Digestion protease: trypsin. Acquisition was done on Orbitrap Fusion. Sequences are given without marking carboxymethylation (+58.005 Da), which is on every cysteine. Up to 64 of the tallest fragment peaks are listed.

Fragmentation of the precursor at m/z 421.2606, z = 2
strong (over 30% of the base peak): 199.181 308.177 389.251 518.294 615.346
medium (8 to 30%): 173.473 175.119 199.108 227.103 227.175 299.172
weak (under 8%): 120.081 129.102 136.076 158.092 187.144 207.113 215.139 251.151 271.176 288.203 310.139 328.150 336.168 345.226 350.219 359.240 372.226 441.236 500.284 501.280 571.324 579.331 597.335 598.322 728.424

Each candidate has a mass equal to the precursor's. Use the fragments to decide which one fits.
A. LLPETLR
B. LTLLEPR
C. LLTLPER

Option: A; peptide: LLPETLR.

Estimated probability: 99%
Explained peaks:
y1-NH3: 158.092
y1: 175.119
int TL-CO: 187.144
int PE-CO: 199.108
a2: 199.181
int TL: 215.139
int PE: 227.103
b2: 227.175
y2-NH3: 271.176
y2: 288.203
y5-H2O^2: 299.172
y5^2: 308.177
int PET-H2O: 310.139
int PET: 328.150
y3-NH3: 372.226
y3: 389.251
int LPET: 441.236
y4-H2O: 500.284
y4: 518.294
y5-H2O: 597.335
y5-NH3: 598.322
y5: 615.346
y6: 728.424